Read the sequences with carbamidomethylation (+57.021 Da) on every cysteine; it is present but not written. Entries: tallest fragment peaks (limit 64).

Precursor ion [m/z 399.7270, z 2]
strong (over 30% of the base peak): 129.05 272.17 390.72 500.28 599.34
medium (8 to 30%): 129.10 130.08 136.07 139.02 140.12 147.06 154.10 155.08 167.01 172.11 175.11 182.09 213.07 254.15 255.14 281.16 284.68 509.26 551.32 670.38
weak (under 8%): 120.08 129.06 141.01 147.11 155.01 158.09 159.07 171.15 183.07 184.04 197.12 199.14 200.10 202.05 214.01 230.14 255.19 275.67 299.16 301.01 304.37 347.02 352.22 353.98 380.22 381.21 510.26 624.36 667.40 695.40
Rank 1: QAVVEPR
ID confidence: 0.90
Calculated mass: 797.4396 Da | Error: -0.1 ppm | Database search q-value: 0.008 | Observed mass: 797.439 Da
Ion assignments: {"y1": 175.11, "y2": 272.17, "y4": 500.28, "y5": 599.34, "y6": 670.38, "b2": 200.10, "b3": 299.16, "y1-NH3": 158.09, "y2-NH3": 255.14, "b2-H2O": 182.09, "b2-NH3": 183.07, "b3-H2O": 281.16, "b4-H2O": 380.22, "b4-NH3": 381.21, "b5-H2O": 509.26, "a2": 172.11, "parent-H2O^2+": 390.72, "int VV-CO": 171.15, "int VV": 199.14}

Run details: Sample details: organism: Nicotiana benthamiana. The protein sample was treated with trypsin for digestion. Fragmentation by HCD; spectra measured on Orbitrap Exploris 480.